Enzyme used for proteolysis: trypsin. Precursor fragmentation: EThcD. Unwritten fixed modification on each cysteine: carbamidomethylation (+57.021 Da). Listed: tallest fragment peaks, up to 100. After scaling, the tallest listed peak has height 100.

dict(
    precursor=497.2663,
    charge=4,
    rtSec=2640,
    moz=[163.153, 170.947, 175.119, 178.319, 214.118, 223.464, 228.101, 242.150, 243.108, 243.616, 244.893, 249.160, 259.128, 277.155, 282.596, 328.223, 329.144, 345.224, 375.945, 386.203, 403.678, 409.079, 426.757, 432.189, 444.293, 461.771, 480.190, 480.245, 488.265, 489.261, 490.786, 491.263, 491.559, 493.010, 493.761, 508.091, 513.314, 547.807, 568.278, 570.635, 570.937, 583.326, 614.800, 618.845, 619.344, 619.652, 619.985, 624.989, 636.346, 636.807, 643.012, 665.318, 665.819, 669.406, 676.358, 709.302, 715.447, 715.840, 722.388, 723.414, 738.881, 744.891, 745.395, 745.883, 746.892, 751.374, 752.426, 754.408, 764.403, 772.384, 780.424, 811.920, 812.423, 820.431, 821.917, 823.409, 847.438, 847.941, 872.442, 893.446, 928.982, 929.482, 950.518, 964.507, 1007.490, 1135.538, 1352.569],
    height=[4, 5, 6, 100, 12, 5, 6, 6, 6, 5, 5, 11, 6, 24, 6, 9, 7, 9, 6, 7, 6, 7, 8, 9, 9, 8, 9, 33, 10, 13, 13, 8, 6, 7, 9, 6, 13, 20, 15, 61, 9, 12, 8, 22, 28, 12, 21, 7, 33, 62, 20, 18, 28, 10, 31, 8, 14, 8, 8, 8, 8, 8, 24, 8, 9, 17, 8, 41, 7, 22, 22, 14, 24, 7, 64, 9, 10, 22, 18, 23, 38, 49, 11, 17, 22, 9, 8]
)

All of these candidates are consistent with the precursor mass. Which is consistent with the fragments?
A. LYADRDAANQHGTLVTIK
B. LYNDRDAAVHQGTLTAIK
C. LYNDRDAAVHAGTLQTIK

A = LYADRDAANQHGTLVTIK. Compare the matched b, y, c and z ions: 30 for A, 7 for B and 9 for C.

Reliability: near certain
Fragment assignments:
y16+++: 570.635
y17+++: 624.989
z3+: 345.224
z4+: 444.293
z7+: 715.447
z8++: 426.757
z9++: 490.786
z10++: 547.807
z11++: 583.326
z12++: 618.845
z13++: 676.358
z14++: 754.408
z15++: 811.920
z16++: 847.438
b2+: 277.155
c4+: 480.245
c5+: 636.346
c6+: 751.374
c8+: 893.446
c9+: 1007.490
c10+: 1135.538
c10++: 568.278
c11++: 636.807
c12++: 665.318
c13++: 715.840
c14++: 772.384
c15++: 821.917
c16++: 872.442
c17++: 928.982
c17+++: 619.652
a2+: 249.160
precursor-NH3++++: 493.010
int NQ: 243.108
z12++ isotope: 619.344
c17+++ isotope: 619.985
c12++ isotope: 665.819
z15++ isotope: 812.423
c17++ isotope: 929.482